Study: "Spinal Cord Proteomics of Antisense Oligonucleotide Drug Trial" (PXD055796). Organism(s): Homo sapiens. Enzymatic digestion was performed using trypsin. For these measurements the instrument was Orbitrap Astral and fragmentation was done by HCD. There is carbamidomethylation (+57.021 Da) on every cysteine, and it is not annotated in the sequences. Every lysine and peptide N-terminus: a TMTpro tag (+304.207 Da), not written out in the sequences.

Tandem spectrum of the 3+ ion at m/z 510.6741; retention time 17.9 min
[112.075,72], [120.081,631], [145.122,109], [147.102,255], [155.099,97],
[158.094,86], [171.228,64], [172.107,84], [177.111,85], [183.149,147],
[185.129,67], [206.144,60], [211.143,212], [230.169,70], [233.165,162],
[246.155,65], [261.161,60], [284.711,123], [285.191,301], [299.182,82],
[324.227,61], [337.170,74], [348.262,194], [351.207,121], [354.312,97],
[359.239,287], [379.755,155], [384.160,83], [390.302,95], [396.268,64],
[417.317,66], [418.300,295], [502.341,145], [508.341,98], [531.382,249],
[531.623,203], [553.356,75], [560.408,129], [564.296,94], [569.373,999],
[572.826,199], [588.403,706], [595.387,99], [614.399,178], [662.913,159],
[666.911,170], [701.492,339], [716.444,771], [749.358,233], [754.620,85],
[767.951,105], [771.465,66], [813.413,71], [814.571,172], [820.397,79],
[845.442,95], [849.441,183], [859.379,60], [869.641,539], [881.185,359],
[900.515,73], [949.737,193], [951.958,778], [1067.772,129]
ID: LLGLLFPLLAR (0.99)
PTMs: only the fixed ones
Monoisotopic mass: 1529.0030 Da
Precursor error: -1.6 ppm
Matched intensity: 48%
Cleavages seen: 8 of 10
Protein: Importin-4 (IPO4, Q8TEX9)
Taxon: Homo sapiens
Stretches of unproven order: P7-L8, A10-R11
What each peak is:
ion	m/z
y5	569.373
y6	716.444
b3	588.403
immonium F	120.081
b4	701.492
y5²⁺	285.191
b1	418.300
y3	359.239
b2	531.382
PL internal	211.143
b5	814.571
LF-CO internal	233.165
PL-CO internal	183.149
a3	560.408
a1	390.302
y1-NH3	158.094
LA internal	185.129
y2	246.155
PLL internal	324.227
LF internal	261.161